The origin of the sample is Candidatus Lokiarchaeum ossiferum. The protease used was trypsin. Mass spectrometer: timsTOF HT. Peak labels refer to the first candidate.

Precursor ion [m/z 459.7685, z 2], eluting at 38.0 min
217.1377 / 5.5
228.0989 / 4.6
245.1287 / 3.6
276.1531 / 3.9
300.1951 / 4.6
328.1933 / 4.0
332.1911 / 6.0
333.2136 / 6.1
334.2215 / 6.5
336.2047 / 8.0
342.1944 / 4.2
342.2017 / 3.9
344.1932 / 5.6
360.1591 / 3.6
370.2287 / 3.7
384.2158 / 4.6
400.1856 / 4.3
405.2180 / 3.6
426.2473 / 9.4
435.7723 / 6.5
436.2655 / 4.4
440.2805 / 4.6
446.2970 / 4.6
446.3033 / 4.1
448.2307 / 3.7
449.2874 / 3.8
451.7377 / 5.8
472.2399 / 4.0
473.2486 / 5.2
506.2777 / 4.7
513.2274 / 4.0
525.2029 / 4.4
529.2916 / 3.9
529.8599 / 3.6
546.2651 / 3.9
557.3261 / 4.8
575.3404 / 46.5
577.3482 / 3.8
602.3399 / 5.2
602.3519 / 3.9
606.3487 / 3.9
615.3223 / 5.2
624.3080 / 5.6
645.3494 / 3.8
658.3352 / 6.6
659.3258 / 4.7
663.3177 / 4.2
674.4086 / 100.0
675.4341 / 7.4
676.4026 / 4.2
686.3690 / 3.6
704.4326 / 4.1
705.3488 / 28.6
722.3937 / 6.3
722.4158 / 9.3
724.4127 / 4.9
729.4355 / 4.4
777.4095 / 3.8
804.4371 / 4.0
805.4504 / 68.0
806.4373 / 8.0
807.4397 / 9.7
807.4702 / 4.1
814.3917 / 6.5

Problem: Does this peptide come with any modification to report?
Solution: None to report.

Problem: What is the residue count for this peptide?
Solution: Peptide length = 8 residues.

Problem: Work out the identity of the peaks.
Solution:
a2	217.14
b2	245.13
y3	333.21
VEL internal	342.20
MVE internal	360.16
y4	446.30
y5-H2O	557.33
y5	575.34
y6	674.41
y7	805.45

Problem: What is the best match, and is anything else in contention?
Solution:
1) IMVELVSK - secure

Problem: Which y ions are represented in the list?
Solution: y3, y4, y5, y6 and y7.

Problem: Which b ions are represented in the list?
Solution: b2.

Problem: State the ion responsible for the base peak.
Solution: m/z 674.4086 is assigned as y6, that is, the last 6 residues (VELVSK), charge 1+.

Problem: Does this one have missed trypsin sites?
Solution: Missed cleavages: none.